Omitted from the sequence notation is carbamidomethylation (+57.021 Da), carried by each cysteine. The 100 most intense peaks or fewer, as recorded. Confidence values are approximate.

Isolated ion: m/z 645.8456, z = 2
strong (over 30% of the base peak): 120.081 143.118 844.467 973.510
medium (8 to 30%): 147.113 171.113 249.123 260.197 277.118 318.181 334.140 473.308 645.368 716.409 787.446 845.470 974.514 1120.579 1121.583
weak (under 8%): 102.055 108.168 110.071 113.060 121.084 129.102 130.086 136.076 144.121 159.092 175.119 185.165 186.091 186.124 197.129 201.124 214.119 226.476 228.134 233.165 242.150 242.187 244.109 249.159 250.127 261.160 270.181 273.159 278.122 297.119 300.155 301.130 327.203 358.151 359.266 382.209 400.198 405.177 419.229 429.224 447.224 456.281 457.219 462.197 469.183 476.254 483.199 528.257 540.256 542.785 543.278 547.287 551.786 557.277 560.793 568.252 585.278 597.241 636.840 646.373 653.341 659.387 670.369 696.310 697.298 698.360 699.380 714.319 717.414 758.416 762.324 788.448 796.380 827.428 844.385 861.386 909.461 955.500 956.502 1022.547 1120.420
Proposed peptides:
#1 GIFEGAGWNVIK [99%]
Chemical formula: C61H91N15O16 | Bonds covered: 10 of 11 | Peptide ends: one end was not made by the enzyme
What each peak is: 102.055 (immonium E) | 120.081 (immonium F) | 121.084 (immonium F M+1) | 129.102 (y1-18) | 130.086 (y1-17) | 143.118 (a2) | 144.121 (a2 M+1) | 147.113 (y1) | 159.092 (immonium W) | 171.113 (b2) | 186.124 (int(NV-28)) | 214.119 (int(NV)) | 233.165 (int(IF-28)) | 242.187 (y2-18) | 244.109 (int(GW)) | 249.123 (int(FE-28)) | 250.127 (int(FE-28) M+1) | 260.197 (y2) | 261.160 (int(IF)) | 277.118 (int(FE)) | 278.122 (int(FE) M+1) | 301.130 (int(WN)) | 318.181 (b3) | 327.203 (int(NVI)) | 334.140 (int(FEG)) | 358.151 (int(GWN)) | 359.266 (y3) | 400.198 (int(WNV)) | 405.177 (int(FEGA)) | 419.229 (a4) | 447.224 (b4) | 456.281 (y4-17) | 457.219 (int(GWNV)) | 473.308 (y4) | 551.786 (y10-18(2+)) | 557.277 (b6-18) | 560.793 (y10(2+)) | 636.840 (prec-18(2+)) | 659.387 (y5) | 699.380 (y6-17) | 716.409 (y6) | 717.414 (y6 M+1) | 787.446 (y7) | 788.448 (y7 M+1) | 844.467 (y8) | 845.470 (y8 M+1) | 955.500 (y9-18) | 956.502 (y9-18 M+1) | 973.510 (y9) | 974.514 (y9 M+1) | 1120.579 (y10) | 1121.583 (y10 M+1)

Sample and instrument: Protease used: trypsin. Precursors were fragmented using HCD; instrument: Orbitrap Exploris 480.